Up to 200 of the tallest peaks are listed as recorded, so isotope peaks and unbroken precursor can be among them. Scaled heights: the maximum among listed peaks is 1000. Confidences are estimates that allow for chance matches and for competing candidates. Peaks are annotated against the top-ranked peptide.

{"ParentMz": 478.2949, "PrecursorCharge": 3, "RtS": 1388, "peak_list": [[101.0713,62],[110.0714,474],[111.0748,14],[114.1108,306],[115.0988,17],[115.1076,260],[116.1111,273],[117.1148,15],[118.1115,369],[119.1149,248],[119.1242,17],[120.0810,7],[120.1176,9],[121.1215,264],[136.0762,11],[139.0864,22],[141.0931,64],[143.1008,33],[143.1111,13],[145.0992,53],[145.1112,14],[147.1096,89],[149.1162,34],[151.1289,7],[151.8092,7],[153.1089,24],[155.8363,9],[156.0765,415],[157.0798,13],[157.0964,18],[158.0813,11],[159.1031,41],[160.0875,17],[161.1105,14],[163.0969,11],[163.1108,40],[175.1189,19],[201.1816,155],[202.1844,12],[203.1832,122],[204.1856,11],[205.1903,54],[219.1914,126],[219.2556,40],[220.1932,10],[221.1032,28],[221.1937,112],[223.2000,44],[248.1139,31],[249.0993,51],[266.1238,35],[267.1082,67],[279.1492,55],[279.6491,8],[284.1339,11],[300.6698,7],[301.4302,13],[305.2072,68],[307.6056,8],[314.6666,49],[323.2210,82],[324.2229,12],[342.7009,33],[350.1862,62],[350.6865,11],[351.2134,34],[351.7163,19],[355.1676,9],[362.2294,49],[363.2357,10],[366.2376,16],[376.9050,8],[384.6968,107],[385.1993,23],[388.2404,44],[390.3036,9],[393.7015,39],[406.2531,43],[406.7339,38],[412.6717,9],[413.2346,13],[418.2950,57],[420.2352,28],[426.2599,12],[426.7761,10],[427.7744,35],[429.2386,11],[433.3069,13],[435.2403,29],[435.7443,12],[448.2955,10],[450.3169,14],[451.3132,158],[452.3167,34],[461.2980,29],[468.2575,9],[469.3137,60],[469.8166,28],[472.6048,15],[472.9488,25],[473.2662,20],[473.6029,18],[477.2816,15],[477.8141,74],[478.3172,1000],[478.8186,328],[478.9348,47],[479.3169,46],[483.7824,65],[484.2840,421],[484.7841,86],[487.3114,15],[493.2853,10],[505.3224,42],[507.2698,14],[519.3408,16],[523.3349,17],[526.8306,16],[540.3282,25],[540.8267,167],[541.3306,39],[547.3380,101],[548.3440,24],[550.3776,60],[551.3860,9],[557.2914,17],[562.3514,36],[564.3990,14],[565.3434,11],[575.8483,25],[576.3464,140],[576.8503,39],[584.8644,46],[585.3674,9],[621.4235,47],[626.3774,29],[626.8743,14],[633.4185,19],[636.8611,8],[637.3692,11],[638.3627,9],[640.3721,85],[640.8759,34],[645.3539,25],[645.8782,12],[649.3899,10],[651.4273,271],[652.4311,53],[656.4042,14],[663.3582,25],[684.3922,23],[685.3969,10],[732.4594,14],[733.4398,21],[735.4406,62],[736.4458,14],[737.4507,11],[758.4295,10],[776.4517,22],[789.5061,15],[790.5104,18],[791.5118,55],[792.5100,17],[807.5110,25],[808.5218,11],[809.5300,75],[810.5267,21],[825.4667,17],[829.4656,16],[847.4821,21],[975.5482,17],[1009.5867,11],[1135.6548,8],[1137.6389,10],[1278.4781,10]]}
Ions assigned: 451.3132 y1, 564.3990 y2, 621.4235 y3, 418.2950 b1, 547.3380 b2, 684.3922 b3, 342.7009 b3++, 406.7339 b4++, 435.2403 b5++, 433.3069 y1-H2O, 732.4594 y4-NH3, 390.3036 a1, 519.3408 a2, 656.4042 a3, 101.0713 imm(Q), 110.0714 imm(H), 114.1108 tag reporter, 115.1076 tag reporter, 116.1111 tag reporter, 117.1148 tag reporter, 118.1115 tag reporter, 119.1149 tag reporter, 120.1176 tag reporter, 121.1215 tag reporter, 111.0748 imm(H) M+1, 435.7443 b5++ M+1, 452.3167 y1 M+1, 548.3440 b2 M+1, 685.3969 b3 M+1
Plausible peptides:
1. (+304.21)-LEHQGIK(+304.21)	good, 95%
Mods: an iTRAQ 8-plex tag on the N-terminus and an iTRAQ 8-plex tag on K7
Molecular formula: C50[13C]14H109N17[15N]2O17
Precursor error: -2.1 ppm
Matched intensity: 30%
Bonds covered: 6 of 6
Protein match: Vacuolar protein sorting-associated protein 26 (C7M84_016997, A0A3R7LUW9)
Organism: Penaeus vannamei
Precursor neutral mass: 1431.863 Da
Residues whose order the peaks leave open: none

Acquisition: The sample originates from Penaeus vannamei. Conditions of this sample: material: hepatopancreas; treatment: white spot syndrome virus infection; time: 12 h post infection. Enzyme: trypsin. Spectrometer: Q Exactive HF.